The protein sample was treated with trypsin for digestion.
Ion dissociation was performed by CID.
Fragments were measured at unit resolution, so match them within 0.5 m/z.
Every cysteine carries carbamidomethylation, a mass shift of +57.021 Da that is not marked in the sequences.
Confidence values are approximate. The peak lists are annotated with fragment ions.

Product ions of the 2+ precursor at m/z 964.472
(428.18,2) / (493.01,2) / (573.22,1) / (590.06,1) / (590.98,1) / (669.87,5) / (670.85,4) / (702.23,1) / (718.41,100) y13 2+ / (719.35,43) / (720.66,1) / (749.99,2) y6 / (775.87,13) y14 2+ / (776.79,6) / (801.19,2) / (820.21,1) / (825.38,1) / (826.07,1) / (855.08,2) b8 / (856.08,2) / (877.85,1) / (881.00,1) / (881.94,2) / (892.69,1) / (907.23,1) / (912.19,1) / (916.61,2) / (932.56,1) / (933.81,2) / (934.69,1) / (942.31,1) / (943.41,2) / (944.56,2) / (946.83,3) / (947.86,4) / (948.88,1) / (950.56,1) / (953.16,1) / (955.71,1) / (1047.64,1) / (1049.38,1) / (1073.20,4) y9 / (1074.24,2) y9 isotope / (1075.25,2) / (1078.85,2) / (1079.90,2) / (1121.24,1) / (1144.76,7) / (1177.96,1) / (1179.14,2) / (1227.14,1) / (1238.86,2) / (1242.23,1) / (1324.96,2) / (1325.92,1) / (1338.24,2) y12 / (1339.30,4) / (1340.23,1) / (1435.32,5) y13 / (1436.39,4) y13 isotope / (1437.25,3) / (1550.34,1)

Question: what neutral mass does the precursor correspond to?
The calculation (m/z − 1.00728) × 2 returns 1926.929 Da.

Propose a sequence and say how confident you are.
DYVDPPPAPLIDMDELK, 0.99

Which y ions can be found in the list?
y6, y9, y12, y13 and y14.

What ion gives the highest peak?
The ion observed at m/z 718.41 is y13 2+. It represents the last 13 residues (PPPAPLIDMDELK), charge 2+.